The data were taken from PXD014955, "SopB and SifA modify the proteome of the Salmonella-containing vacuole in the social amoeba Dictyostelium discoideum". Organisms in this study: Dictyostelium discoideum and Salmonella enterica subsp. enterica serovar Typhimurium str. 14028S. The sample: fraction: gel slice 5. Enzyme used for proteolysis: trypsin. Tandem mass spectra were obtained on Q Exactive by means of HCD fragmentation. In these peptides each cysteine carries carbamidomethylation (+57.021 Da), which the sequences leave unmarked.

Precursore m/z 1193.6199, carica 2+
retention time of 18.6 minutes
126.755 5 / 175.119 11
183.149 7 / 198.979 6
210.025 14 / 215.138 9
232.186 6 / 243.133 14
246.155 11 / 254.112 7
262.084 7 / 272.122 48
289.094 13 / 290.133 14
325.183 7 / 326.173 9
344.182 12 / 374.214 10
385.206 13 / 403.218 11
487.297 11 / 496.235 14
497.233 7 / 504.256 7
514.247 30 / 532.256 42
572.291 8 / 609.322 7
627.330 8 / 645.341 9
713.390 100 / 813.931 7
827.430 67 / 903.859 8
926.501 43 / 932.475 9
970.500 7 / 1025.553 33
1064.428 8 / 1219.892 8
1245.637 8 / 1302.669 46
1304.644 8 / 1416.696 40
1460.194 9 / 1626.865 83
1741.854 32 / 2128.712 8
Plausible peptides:
- STTLEIDPINGGYVVNPELQAR, 99%
Modifications: none
Chemical formula: C104H168N28O36
Theoretical neutral mass: 2385.2176 Da
Precursor error: +3.2 ppm
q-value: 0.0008
Fragment ions: y1 175.119, int(TL) 215.138, int(LE) 243.133, y2 246.155, b3-H2O 272.122, b3 290.133, int(PIN) 325.183, int(TLE) 344.182, y3 374.214, b4-H2O 385.206, b4 403.218, y4 487.297, b5-H2O 514.247, b5 532.256, b6-H2O 627.330, b6 645.341, y6 713.390, y15(2+) 813.931, y7 827.430, y8 926.501, b9 970.500, y9 1025.553, y11 1245.637, y12 1302.669, y13 1416.696, y15 1626.865, y16 1741.854